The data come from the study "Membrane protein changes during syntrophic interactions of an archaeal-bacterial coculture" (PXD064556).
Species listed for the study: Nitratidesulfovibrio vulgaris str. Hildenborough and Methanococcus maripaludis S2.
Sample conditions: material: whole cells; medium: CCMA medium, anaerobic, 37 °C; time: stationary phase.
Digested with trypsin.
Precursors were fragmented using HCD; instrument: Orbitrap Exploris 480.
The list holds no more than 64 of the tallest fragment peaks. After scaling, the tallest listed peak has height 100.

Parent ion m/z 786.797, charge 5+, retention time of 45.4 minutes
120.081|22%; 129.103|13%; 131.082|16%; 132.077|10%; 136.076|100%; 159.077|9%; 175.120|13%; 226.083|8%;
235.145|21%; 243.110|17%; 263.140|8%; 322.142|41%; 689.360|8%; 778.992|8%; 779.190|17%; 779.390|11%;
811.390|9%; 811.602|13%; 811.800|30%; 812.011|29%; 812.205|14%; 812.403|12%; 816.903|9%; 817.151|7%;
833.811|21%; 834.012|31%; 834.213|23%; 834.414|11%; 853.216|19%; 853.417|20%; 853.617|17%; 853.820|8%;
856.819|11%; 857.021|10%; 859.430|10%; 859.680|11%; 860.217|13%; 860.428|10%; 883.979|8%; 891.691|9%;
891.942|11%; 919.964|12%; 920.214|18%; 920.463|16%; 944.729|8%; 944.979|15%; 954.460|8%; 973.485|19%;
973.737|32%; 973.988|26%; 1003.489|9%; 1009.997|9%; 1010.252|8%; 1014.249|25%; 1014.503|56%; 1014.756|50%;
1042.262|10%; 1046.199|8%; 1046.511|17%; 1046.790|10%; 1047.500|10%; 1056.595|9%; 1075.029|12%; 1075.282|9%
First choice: AGLKEGNFGAAFGNVDENMLEGFALYGTPEEVVEKVK
Match confidence: 60%
Precursor neutral mass: 3928.949 Da
Ion assignments: 1056.595 (y9+), 689.360 (y12++), 129.103 (y1-H2O+), 120.081 (imm F), 136.076 (imm Y)